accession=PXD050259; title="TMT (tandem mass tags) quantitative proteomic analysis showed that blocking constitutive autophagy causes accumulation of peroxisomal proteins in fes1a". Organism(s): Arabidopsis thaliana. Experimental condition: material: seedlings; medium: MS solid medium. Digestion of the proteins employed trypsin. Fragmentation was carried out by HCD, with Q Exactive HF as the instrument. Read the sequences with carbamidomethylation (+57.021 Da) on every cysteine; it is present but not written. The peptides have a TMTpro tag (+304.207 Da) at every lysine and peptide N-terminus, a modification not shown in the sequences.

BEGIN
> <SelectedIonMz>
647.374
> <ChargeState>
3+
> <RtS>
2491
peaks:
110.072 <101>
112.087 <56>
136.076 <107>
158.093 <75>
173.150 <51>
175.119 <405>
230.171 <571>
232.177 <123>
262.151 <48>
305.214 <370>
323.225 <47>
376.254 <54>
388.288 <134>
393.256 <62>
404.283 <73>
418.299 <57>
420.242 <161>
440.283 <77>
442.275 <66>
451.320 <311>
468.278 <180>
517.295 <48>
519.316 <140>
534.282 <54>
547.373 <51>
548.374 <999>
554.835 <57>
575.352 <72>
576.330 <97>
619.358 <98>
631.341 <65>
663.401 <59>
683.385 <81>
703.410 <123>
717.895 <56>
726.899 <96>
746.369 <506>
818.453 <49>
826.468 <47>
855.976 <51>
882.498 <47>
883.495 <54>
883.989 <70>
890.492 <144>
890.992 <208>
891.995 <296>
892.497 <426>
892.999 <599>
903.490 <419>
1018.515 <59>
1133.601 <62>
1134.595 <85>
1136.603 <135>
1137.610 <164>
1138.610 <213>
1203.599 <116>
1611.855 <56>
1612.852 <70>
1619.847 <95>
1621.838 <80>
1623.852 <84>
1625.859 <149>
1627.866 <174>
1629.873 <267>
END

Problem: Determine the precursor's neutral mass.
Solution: 1939.100 Da [(m/z − 1.00728) × 3].

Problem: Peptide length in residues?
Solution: The peptide is 12 residues long.

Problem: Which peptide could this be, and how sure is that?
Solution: KGQDAEQSLLSR (99%)

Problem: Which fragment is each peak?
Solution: 112.087 -> immonium R-NH3 | 158.093 -> y1-NH3 | 175.119 -> y1 | 262.151 -> y2 | 305.214 -> cleaved tag | 519.316 -> b4++ | 554.835 -> b5++ | 575.352 -> y5 | 619.358 -> b6++ | 683.385 -> b7++ | 703.410 -> y6 | 717.895 -> b8-H2O++ | 726.899 -> b8++ | 883.495 -> b11++ | 883.989 -> b11++ isotope | 903.490 -> y8 | 1018.515 -> y9 | 1203.599 -> y11

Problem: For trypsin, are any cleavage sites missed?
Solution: The missed-cleavage count is 1, with no cut after K1.

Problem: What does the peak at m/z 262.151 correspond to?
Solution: The ion y2 gives the peak at m/z 262.151; it corresponds to the last 2 residues (SR), charge 1+.

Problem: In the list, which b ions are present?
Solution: b4, b5, b6, b7, b8 and b11.